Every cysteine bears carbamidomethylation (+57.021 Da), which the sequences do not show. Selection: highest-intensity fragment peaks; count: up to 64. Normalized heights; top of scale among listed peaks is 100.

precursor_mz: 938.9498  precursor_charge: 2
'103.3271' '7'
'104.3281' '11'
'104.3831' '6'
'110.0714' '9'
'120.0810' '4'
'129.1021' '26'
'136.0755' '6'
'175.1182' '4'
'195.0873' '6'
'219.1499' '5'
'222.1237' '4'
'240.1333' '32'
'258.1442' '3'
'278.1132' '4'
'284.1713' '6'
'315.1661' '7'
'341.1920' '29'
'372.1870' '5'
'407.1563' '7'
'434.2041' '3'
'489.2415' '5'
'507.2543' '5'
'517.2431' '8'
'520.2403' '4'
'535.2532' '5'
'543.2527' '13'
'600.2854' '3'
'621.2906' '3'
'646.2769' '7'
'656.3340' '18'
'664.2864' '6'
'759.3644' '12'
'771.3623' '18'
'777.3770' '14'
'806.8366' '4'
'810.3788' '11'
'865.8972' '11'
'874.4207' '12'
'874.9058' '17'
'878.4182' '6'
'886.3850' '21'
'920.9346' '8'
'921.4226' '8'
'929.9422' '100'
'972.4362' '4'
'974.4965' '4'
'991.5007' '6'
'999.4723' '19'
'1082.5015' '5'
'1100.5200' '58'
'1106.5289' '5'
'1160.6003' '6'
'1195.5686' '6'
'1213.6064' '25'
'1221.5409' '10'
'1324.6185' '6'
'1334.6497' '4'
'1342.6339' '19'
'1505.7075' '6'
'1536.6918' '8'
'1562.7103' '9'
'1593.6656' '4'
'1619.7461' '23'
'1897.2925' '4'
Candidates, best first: {"EKGGYEITIDDISDGHK": 0.99}
Bond coverage: 15 of 16; Order not shown by the fragments: S13-D14
Peak annotations: {"p-H2O++": 929.94, "y10": 1100.52, "b2-H2O": 240.13, "y3": 341.19, "y1-H2O": 129.10, "y11": 1213.61, "y15": 1619.75, "y8": 886.39, "y12": 1342.63, "y9": 999.47, "y6": 656.33, "y7": 771.36, "b7": 777.38, "y5": 543.25, "b7-H2O": 759.36, "y16++": 874.42, "b16++": 865.90, "y15++": 810.38, "b11": 1221.54, "y14": 1562.71, "H immonium": 110.07, "b14": 1536.69, "b5-H2O": 517.24, "b3": 315.17, "internal GGYE": 407.16, "b6-H2O": 646.28, "b8": 878.42, "y13": 1505.71, "y2": 284.17, "b9": 991.50, "internal GH": 195.09, "Y immonium": 136.08, "y12-H2O": 1324.62, "b6": 664.29, "b4": 372.19, "b10": 1106.53, "a5": 507.25, "b5": 535.25, "y10-H2O": 1082.50, "internal GGY": 278.11, "b9-NH3": 974.50, "b12": 1334.65, "b2": 258.14}

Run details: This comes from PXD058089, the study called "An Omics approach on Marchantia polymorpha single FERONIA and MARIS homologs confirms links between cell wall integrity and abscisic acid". The biological material was derived from Marchantia polymorpha. Conditions of this sample: run type: fraction series; material: thallus with rhizoids; pooled conditions: Tak-1, Tak-2, Mpfer-1, Mpmri-1; extract: strong cation exchange fractionation; fraction: SCX fraction 7. Proteolysis was carried out with trypsin. Instrument: Q Exactive Plus; fragmentation: HCD.